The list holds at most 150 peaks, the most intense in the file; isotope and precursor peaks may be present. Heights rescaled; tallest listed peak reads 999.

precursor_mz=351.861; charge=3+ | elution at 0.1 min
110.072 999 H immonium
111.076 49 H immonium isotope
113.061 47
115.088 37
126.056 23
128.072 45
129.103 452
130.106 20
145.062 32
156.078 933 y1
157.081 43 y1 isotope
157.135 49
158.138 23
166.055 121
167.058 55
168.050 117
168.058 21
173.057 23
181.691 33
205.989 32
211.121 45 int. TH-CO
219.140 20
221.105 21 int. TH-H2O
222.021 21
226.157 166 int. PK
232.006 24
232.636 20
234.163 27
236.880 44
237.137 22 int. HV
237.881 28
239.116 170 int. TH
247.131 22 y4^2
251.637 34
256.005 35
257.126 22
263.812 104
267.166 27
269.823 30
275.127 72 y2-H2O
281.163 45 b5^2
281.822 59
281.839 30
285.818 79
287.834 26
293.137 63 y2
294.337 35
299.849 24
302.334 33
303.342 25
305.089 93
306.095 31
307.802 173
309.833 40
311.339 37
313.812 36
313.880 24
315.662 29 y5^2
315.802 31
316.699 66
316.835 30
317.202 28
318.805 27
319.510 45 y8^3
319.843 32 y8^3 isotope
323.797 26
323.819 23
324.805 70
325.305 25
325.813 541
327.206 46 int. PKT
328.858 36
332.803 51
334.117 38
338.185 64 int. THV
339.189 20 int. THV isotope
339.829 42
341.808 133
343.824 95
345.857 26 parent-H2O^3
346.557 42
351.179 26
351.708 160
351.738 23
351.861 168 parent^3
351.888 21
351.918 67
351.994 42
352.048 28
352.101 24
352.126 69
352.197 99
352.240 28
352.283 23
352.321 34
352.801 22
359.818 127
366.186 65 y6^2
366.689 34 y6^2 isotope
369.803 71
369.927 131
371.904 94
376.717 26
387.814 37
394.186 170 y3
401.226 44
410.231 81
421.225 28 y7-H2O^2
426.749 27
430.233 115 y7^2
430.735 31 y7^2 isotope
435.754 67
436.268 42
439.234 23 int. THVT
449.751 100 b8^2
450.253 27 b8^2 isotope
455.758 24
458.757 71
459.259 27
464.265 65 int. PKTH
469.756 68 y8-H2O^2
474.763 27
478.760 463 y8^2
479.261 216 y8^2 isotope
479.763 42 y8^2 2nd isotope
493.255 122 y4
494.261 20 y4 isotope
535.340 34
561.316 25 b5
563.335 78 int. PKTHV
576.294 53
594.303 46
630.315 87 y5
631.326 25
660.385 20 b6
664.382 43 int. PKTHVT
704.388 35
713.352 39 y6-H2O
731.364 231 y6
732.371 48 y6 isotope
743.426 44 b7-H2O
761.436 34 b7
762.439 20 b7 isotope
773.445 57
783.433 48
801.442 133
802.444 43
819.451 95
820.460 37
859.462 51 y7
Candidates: {"PPKTHVTHH": "firm, 99%"}
Chemical formula: C47H72N16O12 | Monoisotopic mass: 1052.5516 Da | Intensity explained: 48% | Backbone bonds with an ion: 8 of 8 | Stretches of unproven order: none

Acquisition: The specimen is from Homo sapiens. Sample details: strain: Karpas-1106P; material: cells (cell line); health: primary mediastinal large B-cell lymphoma; extract: HLA class-I bound peptides (W6/32 immunopurification). Sample preparation did not include digestion with a protease. Instrument: Q Exactive; fragmentation: HCD.